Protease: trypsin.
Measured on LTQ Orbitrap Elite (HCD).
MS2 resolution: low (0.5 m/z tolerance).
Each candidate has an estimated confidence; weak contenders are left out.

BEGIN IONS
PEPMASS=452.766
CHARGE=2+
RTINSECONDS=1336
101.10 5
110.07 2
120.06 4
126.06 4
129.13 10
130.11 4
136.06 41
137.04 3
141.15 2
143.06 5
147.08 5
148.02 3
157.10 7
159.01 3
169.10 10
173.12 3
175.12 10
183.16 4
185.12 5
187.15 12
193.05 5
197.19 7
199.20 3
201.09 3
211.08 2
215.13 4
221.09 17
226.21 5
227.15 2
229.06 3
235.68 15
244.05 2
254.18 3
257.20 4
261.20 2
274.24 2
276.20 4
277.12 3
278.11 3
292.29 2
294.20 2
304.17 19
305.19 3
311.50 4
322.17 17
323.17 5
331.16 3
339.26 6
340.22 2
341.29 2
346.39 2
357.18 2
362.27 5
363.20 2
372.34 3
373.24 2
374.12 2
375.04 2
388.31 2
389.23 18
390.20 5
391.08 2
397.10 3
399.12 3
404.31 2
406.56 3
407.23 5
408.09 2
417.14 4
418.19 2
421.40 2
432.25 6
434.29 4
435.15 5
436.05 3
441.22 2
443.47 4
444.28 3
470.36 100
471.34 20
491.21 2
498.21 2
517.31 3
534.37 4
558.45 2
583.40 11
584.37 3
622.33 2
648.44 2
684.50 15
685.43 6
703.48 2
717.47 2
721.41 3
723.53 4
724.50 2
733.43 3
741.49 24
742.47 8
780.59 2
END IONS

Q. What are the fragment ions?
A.
175.12 → y1+
274.24 → y2+
470.36 → y4+
235.68 → y4++
583.40 → y5+
684.50 → y6+
741.49 → y7+
221.09 → b2+
322.17 → b3+
435.15 → b4+
157.10 → y1-H2O+
257.20 → y2-NH3+
304.17 → b3-H2O+
294.20 → a3+
471.34 → y4+ iso1
584.37 → y5+ iso1
685.43 → y6+ iso1
742.47 → y7+ iso1

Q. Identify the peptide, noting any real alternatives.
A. YGTIPVVR [0.99]

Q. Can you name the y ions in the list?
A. y1, y2, y4, y5, y6 and y7.

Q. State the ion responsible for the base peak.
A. m/z 470.36 is assigned as y4+, that is, the last 4 residues (PVVR), charge 1+.

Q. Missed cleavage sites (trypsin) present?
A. It has none.

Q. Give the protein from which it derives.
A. Glycogen synthase (glgA, B8I393, Ruminiclostridium cellulolyticum), residues 397 to 404.